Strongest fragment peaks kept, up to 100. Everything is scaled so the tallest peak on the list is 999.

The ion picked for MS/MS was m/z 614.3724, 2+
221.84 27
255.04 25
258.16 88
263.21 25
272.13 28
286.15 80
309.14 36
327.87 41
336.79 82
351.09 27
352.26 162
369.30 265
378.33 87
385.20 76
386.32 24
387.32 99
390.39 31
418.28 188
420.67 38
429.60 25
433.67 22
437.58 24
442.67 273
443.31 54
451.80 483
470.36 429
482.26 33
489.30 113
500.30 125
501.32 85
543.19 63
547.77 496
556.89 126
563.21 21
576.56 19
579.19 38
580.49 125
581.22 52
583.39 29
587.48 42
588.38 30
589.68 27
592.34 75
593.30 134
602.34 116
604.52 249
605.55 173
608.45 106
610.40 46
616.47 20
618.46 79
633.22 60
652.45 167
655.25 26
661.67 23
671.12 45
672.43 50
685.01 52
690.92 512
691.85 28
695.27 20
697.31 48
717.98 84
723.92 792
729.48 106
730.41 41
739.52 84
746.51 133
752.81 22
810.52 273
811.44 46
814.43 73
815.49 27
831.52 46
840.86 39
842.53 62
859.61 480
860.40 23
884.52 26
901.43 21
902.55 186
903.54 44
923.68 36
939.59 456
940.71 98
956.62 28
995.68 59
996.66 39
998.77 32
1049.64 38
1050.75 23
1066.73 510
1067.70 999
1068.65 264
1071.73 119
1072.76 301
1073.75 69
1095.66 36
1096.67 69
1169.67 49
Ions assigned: 352.26 [y3-NH3], 369.30 [y3], 390.39 [a1], 418.28 [b1], 489.30 [b2], 610.40 [y5], 618.46 [b3], 729.48 [b4-NH3], 730.41 [b4-NH3 iso1], 739.52 [y6], 746.51 [b4], 810.52 [y7], 811.44 [y7 iso1], 842.53 [b5-NH3], 859.61 [b5], 939.59 [b6-NH3], 940.71 [b6-NH3 iso1], 956.62 [b6]
First choice: [TMTpro]-LAEQLPPR (0.99)
Modifications: a TMTpro tag on the N-terminus; Chemical formula: C49[13C]7H95N13[15N]2O15; Calculated monoisotopic mass: 1226.7308 Da; Explained intensity: 22%; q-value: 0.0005; Observed mass: 1226.730 Da; Residues the ladder does not order: P7-R8

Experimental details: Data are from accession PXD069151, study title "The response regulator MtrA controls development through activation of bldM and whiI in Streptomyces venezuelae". Sample origin: Streptomyces venezuelae. Conditions of this sample: strain: NRRL B-65442; material: mycelium from agar colonies; time: 5 days; mixed channels: wild type and mtrA deletion, each on MYM agar and R2YE agar; genome: NZ_CP018074.1. Protease used: trypsin. Fragmentation was carried out by CID, with Orbitrap Eclipse as the instrument. Expect fragment mass errors of up to 0.5 m/z.